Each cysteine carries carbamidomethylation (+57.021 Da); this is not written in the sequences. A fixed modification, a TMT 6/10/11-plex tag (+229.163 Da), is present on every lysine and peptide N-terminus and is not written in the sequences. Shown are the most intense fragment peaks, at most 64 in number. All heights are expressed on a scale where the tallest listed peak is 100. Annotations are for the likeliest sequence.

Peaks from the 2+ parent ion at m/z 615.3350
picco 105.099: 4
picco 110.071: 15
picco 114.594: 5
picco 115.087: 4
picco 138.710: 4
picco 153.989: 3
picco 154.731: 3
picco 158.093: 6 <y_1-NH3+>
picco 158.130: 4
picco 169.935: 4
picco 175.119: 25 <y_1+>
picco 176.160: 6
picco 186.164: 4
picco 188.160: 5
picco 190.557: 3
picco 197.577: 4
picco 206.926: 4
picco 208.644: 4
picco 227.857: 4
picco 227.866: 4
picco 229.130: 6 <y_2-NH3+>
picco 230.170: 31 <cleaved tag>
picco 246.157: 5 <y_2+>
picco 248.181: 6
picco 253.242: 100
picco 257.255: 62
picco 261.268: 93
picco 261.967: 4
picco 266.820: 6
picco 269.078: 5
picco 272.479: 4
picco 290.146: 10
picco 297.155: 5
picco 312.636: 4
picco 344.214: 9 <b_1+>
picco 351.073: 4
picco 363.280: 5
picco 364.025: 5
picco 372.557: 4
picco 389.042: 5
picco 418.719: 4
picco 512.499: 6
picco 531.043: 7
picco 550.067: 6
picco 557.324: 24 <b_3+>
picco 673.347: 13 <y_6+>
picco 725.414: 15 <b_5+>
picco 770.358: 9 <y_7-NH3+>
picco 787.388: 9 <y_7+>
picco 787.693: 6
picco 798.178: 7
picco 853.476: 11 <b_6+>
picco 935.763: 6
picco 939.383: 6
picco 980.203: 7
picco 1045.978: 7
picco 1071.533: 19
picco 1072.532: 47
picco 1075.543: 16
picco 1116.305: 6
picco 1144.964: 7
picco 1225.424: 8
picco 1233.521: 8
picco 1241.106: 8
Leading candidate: NVNPAQMAR - almost certain, 99%
Molecular formula: C48[13C]4H89N16[15N]O15S; Precursor error: +0.4 ppm; Matched intensity: 21%

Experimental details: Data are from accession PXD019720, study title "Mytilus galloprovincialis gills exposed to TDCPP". Species of origin: Mytilus galloprovincialis. Proteins were cut into peptides with trypsin. Mass spectrometer used: LTQ Orbitrap Elite.